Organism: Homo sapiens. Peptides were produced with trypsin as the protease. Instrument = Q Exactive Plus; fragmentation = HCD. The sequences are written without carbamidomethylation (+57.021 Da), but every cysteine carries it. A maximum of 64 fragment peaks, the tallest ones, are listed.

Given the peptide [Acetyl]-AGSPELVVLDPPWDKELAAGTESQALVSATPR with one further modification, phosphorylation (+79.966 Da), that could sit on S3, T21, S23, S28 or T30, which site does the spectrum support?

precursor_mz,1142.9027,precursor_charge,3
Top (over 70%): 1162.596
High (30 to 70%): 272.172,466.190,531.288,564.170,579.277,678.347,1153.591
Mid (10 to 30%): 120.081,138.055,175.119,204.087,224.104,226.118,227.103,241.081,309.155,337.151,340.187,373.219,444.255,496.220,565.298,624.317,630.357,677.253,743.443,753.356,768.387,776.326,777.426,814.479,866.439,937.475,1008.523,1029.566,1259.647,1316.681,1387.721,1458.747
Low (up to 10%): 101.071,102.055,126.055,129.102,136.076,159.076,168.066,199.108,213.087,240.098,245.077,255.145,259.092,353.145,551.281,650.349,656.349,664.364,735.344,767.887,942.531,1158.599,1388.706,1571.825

For b5 at 564.170, b6 at 677.253 and y22^2 at 1162.596, S3 gives a match and placement on T21 gives none. Judged by b5 at 564.170, b6 at 677.253 and y22^2 at 1162.596, the fit is to S3 and not to S23. y5 at 531.288, b5 at 564.170 and y22^2 at 1162.596 can be matched with the modification on S3, but not with it on S28. Result: site S3, [Acetyl]-AGS[Phospho]PELVVLDPPWDKELAAGTESQALVSATPR.

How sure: confident, 99%
Fragment assignments:
y22^2: 1162.596
b6-H3PO4: 579.277
b5-H3PO4: 466.190
y5: 531.288
b5: 564.170
y2: 272.172
b7-H3PO4: 678.347
y22-H2O^2: 1153.591
internal PE: 227.103
internal PEL: 340.187
b6: 677.253
y13: 1316.681
y3: 373.219
y10: 1029.566
b7: 776.326
b4-H3PO4: 337.151
y6: 630.357
y14: 1387.721
internal DPPW: 496.220
y7: 743.443
y1: 175.119
y8: 814.479
y4: 444.255
y15: 1458.747
internal PPWDKE: 753.356
internal PPWDK: 624.317
y12: 1259.647
y2-NH3: 255.145
b3-H3PO4: 240.098
imm(E): 102.055
internal DP: 213.087
y11: 1158.599
y9: 942.531
y16: 1571.825
imm(Q): 101.071
internal TP: 199.108
internal GT: 159.076